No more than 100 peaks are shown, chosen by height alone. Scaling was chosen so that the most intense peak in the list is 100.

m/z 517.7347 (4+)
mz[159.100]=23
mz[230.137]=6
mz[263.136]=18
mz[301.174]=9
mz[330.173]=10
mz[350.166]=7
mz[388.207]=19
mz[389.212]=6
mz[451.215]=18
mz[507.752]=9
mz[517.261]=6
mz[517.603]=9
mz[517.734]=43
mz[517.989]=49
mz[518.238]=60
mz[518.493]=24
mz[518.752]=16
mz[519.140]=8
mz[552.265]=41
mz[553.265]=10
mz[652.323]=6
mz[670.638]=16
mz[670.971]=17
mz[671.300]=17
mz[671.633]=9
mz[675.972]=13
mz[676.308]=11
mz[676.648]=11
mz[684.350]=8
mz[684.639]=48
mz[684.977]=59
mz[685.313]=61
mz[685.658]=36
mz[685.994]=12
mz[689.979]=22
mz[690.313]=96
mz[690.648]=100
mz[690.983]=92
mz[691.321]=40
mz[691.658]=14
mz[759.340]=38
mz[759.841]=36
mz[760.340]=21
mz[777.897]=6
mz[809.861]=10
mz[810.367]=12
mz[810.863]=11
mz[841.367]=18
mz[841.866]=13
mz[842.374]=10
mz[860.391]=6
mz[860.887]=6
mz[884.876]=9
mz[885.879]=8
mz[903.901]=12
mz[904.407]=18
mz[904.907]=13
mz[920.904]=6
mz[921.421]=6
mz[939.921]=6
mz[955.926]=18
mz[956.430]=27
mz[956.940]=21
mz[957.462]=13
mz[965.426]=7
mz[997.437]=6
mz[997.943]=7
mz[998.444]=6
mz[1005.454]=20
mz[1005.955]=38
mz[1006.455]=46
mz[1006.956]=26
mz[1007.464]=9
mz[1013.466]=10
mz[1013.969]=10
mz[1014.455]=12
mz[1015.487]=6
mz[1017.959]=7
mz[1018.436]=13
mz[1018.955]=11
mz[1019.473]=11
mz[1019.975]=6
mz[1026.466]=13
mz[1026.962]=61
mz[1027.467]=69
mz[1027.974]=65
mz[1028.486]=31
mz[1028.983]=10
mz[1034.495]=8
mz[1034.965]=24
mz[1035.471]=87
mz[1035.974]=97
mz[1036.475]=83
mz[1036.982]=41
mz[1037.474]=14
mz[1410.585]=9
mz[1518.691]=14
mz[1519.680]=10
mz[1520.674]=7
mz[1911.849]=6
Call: SSASTTEFHC(cam)VADDRSAAR
Estimated confidence: very strong, 99%
Chemical formula: C82H130N28O33S | Monoisotopic mass: 2066.9076 Da | Mass error: +1.0 ppm | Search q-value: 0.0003 | Protein: Adenomatous polyposis coli protein (Apc, Q61315) | Position in protein: 903-921 | Observed mass: 2066.910 Da | Order not shown by the fragments: S1-A3, E7-H9, C10-D13, D14-R15
Assigned peaks:
* 159.100 = z1 +R
* 230.137 = z2 +A
* 301.174 = z3 +A
* 388.207 = z4 +S
* 330.173 = z6²⁺ +DR
* 759.340 = z13²⁺
* 809.861 = z14²⁺ +T
* 860.391 = z15²⁺ +T
* 903.901 = z16²⁺ +S
* 263.136 = c3 +SSA
* 350.166 = c4 +S
* 451.215 = c5 +T
* 552.265 = c6 +T
* 965.426 = c9 +EFH
* 1410.585 = c13
* 841.367 = c15²⁺ +DR
* 884.876 = c16²⁺ +S
* 955.926 = c18²⁺ +AA
* 389.212 = z4+H
* 517.734 = prec⁴⁺
* 689.979 = prec³⁺
* 517.989 = prec⁴⁺ isotope
* 518.238 = prec⁴⁺ 2nd isotope
* 518.493 = prec⁴⁺ 3rd isotope
* 553.265 = c6 isotope
* 759.841 = z13²⁺ isotope
* 760.340 = z13²⁺ 2nd isotope
* 810.367 = z14²⁺ isotope
* 810.863 = z14²⁺ 2nd isotope
* 841.866 = c15²⁺ isotope
* 842.374 = c15²⁺ 2nd isotope
* 860.887 = z15²⁺ isotope
* 904.407 = z16²⁺ isotope
* 904.907 = z16²⁺ 2nd isotope
* 956.430 = c18²⁺ isotope

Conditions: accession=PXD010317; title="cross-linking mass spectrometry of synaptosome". Material from Mus musculus was analysed. Sample conditions: run type: fraction series; strain: C57BL/6; material: cerebellum; extract: synaptosome fraction; treatment: DSSO cross-linking; fraction: SCX fraction 18. Peptides were produced with trypsin as the protease. Fragmentation: ETD; instrument: LTQ Orbitrap Elite.